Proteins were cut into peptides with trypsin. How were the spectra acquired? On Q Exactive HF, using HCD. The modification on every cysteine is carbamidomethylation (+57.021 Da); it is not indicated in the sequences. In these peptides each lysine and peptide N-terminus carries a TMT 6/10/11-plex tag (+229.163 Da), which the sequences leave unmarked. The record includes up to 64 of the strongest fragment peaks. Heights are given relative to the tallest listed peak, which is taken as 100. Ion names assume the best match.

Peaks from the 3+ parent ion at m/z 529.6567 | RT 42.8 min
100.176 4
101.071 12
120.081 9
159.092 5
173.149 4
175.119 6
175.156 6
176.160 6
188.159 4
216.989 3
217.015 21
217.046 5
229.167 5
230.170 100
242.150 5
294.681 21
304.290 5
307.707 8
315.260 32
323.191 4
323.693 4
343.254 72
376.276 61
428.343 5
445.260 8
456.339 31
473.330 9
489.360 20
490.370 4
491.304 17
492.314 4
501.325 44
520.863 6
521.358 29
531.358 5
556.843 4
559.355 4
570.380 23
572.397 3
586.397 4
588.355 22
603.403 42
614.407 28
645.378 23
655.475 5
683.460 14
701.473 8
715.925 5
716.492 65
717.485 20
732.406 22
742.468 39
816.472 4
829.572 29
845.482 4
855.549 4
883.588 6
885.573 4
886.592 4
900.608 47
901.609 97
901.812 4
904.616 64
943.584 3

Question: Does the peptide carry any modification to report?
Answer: Negative.

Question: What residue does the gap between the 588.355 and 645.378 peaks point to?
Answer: The peaks are 57.023 apart, matching glycine (G) with residue mass 57.021.

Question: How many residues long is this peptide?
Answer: Length: 11 residues.

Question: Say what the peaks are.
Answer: 101.071 = Q immonium | 230.170 = cleaved tag | 294.681 = y3^2 | 323.191 = y4^2 | 376.276 = y1 | 473.330 = a3 | 491.304 = y2 | 501.325 = b3 | 588.355 = y3 | 614.407 = b4 | 645.378 = y4 | 732.406 = y5 | 742.468 = b5 | 845.482 = y6 | 855.549 = b6

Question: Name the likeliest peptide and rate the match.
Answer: TGLLQLSGPDK (prob. 0.99)

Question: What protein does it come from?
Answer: Inter alpha-trypsin inhibitor, heavy chain 4 (Itih4, F7EYF5), residues 841 to 851.